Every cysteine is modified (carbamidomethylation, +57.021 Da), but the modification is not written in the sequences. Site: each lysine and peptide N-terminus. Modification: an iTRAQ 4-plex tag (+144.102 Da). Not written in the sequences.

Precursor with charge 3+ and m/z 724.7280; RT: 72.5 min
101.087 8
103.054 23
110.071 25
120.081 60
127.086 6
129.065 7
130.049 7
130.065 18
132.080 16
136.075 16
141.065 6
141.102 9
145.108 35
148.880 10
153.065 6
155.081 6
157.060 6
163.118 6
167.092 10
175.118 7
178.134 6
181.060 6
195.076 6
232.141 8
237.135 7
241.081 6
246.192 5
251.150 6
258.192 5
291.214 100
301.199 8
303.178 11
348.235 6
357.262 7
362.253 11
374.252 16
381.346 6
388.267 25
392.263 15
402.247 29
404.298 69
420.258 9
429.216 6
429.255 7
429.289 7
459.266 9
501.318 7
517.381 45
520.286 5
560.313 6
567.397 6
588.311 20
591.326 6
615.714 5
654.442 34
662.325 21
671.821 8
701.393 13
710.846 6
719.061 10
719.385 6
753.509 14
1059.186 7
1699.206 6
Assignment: SAVGELSEDSSNVVHLIK (99%)
PTMs: only the fixed ones
Error: -2.6 ppm
Explained intensity: 49%
Cleavages seen: 11 of 17
Source protein: Integrin beta-2 (ITGB2, P05107)
Residues: 340-357
Species: Homo sapiens
Precursor neutral mass: 2171.162 Da
Order not fixed by the main ion series: S7-V13
Annotated peaks:
101.087 8 ?
103.054 23 ?
110.071 25 immonium H
120.081 60 ?
127.086 6 ?
129.065 7 ?
130.049 7 ?
130.065 18 ?
132.080 16 ?
136.075 16 ?
141.065 6 ?
141.102 9 ?
145.108 35 tag ion
148.880 10 ?
153.065 6 ?
155.081 6 ?
157.060 6 ?
163.118 6 ?
167.092 10 ?
175.118 7 ?
178.134 6 ?
181.060 6 ?
195.076 6 ?
232.141 8 b1
237.135 7 internal-VH
241.081 6 ?
246.192 5 ?
251.150 6 internal-HL
258.192 5 ?
291.214 100 y1
301.199 8 ?
303.178 11 b2
348.235 6 ?
357.262 7 ?
362.253 11 ?
374.252 16 a3
381.346 6 ?
388.267 25 ?
392.263 15 ?
402.247 29 b3
404.298 69 y2
420.258 9 ?
429.216 6 ?
429.255 7 ?
429.289 7 ?
459.266 9 b4
501.318 7 ?
517.381 45 y3
520.286 5 ?
560.313 6 a5
567.397 6 ?
588.311 20 b5
591.326 6 ?
615.714 5 ?
654.442 34 y4
662.325 21 ?
671.821 8 ?
701.393 13 b6
710.846 6 ?
719.061 10 ?
719.385 6 ?
753.509 14 y5
1059.186 7 ?
1699.206 6 ?

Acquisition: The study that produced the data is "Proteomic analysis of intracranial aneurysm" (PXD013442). The sample analysed here came from Homo sapiens. Sample details: material: brain vessel tissue; groups in itraq mix: control and three intracranial aneurysm subgroups (pooled). The protein sample was treated with trypsin for digestion. MS/MS on LTQ Orbitrap, fragmentation by HCD.